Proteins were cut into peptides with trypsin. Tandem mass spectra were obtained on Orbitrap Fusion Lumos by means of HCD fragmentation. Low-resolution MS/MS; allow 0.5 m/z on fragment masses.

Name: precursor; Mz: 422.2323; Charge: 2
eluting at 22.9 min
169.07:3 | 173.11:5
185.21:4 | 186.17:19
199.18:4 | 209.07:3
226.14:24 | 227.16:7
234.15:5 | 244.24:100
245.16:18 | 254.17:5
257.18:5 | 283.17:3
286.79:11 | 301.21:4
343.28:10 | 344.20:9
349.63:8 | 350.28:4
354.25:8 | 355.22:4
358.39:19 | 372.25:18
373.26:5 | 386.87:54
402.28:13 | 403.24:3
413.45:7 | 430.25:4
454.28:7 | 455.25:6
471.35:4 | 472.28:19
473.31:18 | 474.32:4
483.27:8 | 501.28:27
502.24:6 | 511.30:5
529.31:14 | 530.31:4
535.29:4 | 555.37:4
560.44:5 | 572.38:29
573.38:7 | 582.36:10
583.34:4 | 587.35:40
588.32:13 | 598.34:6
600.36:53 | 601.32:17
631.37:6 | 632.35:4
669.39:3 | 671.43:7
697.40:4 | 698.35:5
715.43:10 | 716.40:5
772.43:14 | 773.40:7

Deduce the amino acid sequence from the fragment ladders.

Precursor m/z 422.2323, charge 2+, neutral mass 842.450 Da.

Take water plus a proton (19.018) as the start and read the y series from the C-terminus:
y2 244.24: +225.22 = maybe K/Q + P; order not shown
y3 343.28: +99.04 = V
y4 472.28: +129.00 = E
y5 587.35: +115.07 = D
y6 715.43: +128.08 = K/Q
y7 772.43: +57.00 = G
Last y ion to MH+: 71.03 = A

b-ion ladder, read starting at the N-terminus, from a single proton (1.007):
b ion 257.18: +256.17 = possibly K/Q + K/Q
b ion 372.25: +115.07 = D
b ion 501.28: +129.03 = E
b ion 600.36: +99.08 = V
The gap from the last b ion to the whole peptide (MH+, less water) is 225.09, which corresponds to maybe K/Q + P; order not shown

Partial sequence: AG(K/Q)DEV<225.22>.

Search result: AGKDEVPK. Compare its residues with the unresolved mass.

225.22: PK, 225.148 by calculation
Total: 842.450 Da calculated, 842.450 Da from the precursor.

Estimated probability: 0.99
Marked peaks: 226.14: y2-H2O+, 244.24: y2+, 257.18: b3+, 343.28: y3+, 354.25: b4-H2O+, 358.39: y6++, 372.25: b4+, 373.26: b4+ isotope, 386.87: y7++, 454.28: y4-H2O+, 472.28: y4+, 483.27: b5-H2O+, 501.28: b5+, 502.24: b5+ isotope, 572.38: a6+, 582.36: b6-H2O+, 587.35: y5+, 588.32: y5+ isotope, 600.36: b6+, 601.32: b6+ isotope, 669.39: a7+, 715.43: y6+, 716.40: y6+ isotope, 772.43: y7+, 773.40: y7+ isotope